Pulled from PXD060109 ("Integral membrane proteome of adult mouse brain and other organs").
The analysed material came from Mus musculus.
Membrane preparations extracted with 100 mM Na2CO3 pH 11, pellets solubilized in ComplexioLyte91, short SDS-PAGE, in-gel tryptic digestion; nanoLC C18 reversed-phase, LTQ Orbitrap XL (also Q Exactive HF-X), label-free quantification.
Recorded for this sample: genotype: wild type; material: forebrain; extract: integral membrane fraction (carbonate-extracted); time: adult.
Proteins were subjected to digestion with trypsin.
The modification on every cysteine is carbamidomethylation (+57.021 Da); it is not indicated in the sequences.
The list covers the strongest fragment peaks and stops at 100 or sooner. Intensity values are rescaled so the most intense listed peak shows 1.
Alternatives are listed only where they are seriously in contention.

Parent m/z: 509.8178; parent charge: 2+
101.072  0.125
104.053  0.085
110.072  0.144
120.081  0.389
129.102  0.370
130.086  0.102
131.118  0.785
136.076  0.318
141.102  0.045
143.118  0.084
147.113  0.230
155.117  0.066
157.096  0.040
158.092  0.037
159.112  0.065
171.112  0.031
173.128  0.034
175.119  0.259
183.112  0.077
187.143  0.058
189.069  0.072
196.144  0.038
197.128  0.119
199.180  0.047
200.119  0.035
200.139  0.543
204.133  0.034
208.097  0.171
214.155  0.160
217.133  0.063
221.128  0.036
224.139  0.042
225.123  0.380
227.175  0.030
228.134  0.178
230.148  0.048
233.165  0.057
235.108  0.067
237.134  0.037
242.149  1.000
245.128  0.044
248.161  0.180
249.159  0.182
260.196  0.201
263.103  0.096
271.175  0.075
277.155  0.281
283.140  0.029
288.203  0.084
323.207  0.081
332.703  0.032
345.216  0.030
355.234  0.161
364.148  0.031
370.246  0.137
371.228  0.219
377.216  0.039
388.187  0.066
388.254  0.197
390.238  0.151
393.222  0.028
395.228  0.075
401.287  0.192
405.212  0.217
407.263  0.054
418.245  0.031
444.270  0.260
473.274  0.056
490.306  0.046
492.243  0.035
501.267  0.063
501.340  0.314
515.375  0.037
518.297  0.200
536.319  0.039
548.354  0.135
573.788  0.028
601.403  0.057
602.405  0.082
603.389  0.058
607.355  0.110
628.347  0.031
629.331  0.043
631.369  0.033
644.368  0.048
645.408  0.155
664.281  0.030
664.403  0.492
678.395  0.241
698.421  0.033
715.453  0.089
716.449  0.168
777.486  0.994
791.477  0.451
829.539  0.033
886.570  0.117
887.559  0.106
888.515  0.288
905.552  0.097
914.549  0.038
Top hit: LQLYLQLK
Assignment confidence: 0.99
Modifications: none; Molecular formula: C49H83N11O12; Monoisotopic mass: 1017.6223 Da; Mass error: -1.2 ppm; Share of listed intensity explained: 45%; Backbone bonds with an ion: 7 of 7; Protein match: Palmitoyl thioesterase CPT1C (Cpt1c, Q8BGD5); Residues whose order the peaks leave open: none
Assignments: 242.149 b2 | 777.486 y6 | 664.403 y5 | 225.123 b2-NH3 | 129.102 y1-H2O | 136.076 immonium Y | 501.340 y4 | 888.515 y7-NH3 | 147.113 y1 | 371.228 y3-NH3 | 405.212 internal-QLY | 260.196 y2 | 518.297 b4 | 388.254 y3 | 355.234 b3 | 214.155 a2 | 390.238 internal-LYL | 370.246 y3-H2O | 101.072 immonium Q | 130.086 y1-NH3 | 905.552 y7 | 501.267 b4-NH3 | 490.306 a4 | 224.139 b2-H2O | 332.703 y5 2+
Likely interfering peptide: GVVHHEKETFLDPFILR (4+, m/z 510.03): 157.096 b2 | 175.119 y1 | 288.203 y2 | 393.222 b4 | 401.287 y3 | 548.354 y4 | 645.408 y5